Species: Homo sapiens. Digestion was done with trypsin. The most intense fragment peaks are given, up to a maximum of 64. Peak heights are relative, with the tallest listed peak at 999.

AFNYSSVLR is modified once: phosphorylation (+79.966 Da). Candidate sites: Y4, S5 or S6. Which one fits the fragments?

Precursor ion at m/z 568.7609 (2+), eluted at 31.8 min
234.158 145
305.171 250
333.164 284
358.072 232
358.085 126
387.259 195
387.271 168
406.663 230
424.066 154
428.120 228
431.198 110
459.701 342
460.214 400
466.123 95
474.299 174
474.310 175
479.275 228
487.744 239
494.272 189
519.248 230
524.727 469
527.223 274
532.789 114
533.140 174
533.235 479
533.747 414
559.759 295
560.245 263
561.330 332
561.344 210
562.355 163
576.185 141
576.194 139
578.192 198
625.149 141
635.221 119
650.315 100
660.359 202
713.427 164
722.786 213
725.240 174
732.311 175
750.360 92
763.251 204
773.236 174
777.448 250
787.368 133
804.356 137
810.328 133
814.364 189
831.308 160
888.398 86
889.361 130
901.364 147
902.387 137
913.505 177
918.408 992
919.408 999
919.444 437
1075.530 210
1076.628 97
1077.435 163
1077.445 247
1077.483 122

For y5 at 561.330 and b4 at 576.185, Y4 gives a match and placement on S5 gives none. The observation of y4 at 474.299, y5 at 561.330 and b4 at 576.185 is consistent with Y4 and inconsistent with S6. Site = Y4; peptide = AFNY[Phospho]SSVLR.

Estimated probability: 99%
Fragment matches: 387.271: y3; 459.701: y7^2+; 474.299: y4; 524.727: y8-NH3^2+; 533.235: y8^2+; 559.759: precursor-H2O^2+; 560.245: precursor-NH3^2+; 561.330: y5; 576.185: b4; 804.356: y6; 831.308: b7-H2O; 901.364: y7-NH3; 918.408: y7; 919.408: y7 M+1